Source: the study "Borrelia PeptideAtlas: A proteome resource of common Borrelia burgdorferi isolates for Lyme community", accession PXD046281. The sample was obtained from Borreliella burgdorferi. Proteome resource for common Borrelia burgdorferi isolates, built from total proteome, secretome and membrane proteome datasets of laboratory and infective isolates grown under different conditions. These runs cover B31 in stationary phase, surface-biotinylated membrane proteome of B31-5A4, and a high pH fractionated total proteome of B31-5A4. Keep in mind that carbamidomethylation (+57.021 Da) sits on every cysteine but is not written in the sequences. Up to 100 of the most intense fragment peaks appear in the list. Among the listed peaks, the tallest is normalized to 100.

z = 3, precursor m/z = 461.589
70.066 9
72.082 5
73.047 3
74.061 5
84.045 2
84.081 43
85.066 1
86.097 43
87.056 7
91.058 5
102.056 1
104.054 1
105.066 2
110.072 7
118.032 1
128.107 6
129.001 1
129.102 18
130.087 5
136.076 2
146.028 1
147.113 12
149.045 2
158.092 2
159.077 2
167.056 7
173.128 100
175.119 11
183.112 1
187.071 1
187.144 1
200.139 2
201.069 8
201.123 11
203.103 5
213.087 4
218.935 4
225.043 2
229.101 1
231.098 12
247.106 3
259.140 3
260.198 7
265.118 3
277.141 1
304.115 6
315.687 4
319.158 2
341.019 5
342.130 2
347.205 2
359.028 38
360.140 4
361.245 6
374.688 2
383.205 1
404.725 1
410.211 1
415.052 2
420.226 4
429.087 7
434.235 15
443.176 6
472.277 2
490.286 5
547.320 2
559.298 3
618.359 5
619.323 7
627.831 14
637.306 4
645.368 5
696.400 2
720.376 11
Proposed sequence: KAAYLSSLSN[+0.9840]SLK
Confidence: 98%
Runners-up: none
Modified residues: deamidation on N10; Elemental formula: C61H103N15O21; Calculated mass: 1381.7453 Da; Share of listed intensity explained: 33%
Peak labels: y1²⁺ 74.061, imm K-NH3 84.081, imm L/I 86.097, y1-H2O 129.102, y1-NH3 130.087, imm Y 136.076, y1 147.113, b2-NH3 183.112, b2 200.139, y2 260.198, y8-NH3²⁺ 410.211, b4 434.235, b5 547.320, y12-NH3²⁺ 619.323, y12²⁺ 627.831